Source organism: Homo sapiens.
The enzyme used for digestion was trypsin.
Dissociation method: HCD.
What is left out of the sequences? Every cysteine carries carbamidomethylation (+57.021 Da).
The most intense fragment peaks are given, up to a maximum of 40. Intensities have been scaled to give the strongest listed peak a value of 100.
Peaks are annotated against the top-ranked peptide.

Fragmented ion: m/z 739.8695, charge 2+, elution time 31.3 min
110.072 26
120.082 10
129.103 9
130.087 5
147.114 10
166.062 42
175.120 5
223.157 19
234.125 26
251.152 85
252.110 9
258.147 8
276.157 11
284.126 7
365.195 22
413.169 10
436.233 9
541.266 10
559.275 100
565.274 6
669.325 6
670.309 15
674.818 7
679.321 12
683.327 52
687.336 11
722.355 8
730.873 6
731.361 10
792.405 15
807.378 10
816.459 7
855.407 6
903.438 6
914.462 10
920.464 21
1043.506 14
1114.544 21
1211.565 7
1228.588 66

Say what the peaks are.
ion	m/z
y1 +K	147.114
y2 +Q[+0.9840]	276.157
y5 +PGE	559.275
y6 +Q	687.336
y8 +NI	914.462
y9 +E	1043.506
y10 +A	1114.544
y11 +N	1228.588
y12++ +H	683.327
b2 +IH	251.152
b3 +N	365.195
b4 +A	436.233
b5 +E	565.274
b6 +N	679.321
b7 +I	792.405
b8 +Q	920.464
y1-H2O	129.103
y1-NH3	130.087
y2-H2O	258.147
y5-H2O	541.266
y6-H2O	669.325
y6-NH3	670.309
y11-NH3	1211.565
y12-NH3++	674.818
b8-NH3	903.438
a2	223.157
precursor-NH3++	731.361
int. HN	252.110
int. PGE	284.126
int. PGEQ[+0.9840]	413.169
H immonium	110.072

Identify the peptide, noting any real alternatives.
IHNAENIQPGEQ[+0.9840]K
Confidence in the match: very high